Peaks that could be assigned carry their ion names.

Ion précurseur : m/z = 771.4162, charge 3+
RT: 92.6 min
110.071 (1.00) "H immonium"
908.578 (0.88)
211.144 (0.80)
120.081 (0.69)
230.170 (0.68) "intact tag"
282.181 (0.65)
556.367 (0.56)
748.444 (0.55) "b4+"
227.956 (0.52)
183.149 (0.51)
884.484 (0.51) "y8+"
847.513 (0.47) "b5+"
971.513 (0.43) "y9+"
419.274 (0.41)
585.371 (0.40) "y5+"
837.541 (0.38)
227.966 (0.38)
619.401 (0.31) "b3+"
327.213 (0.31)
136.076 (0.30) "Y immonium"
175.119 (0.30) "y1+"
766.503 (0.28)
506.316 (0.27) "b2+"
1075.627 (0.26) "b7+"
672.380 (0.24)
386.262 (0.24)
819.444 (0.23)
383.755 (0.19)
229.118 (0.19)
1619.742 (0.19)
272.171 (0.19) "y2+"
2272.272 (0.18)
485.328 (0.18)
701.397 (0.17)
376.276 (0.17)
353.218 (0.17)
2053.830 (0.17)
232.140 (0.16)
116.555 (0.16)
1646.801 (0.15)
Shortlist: {"(+229.16)-YLLEVIDEHSPSDLSLPR": "very strong, 99%"}
Calculated mass: 2311.2263 Da
Error: +0.2 ppm
Explained intensity: 38%
Backbone bonds with an ion: 10 of 17
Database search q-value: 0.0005
From protein: Protein ELYS homolog (Elys, Q9VWE6)
Position in protein: 1925-1942
Observed mass: 2311.227 Da
Residues the ladder does not order: Y1-L2, I6-D7, E8-H9, P11-D13, L14-L16

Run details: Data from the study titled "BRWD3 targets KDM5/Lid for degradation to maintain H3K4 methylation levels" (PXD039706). Derived from Drosophila melanogaster. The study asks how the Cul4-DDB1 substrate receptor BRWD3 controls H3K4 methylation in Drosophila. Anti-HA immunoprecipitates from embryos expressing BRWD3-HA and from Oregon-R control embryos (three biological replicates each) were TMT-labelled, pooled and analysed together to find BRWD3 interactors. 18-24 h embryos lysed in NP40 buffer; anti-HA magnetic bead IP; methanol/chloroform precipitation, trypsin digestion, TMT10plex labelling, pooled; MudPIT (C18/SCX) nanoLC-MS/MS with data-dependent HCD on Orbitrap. Sample conditions: material: embryos; time: 18-24 h after egg laying; extract: anti-HA immunoprecipitation; mixed conditions: BRWD3-HA IP and Oregon-R control IP, 3 replicates each. Digestion of the proteins employed trypsin. How were the spectra acquired? On Orbitrap Fusion, using HCD.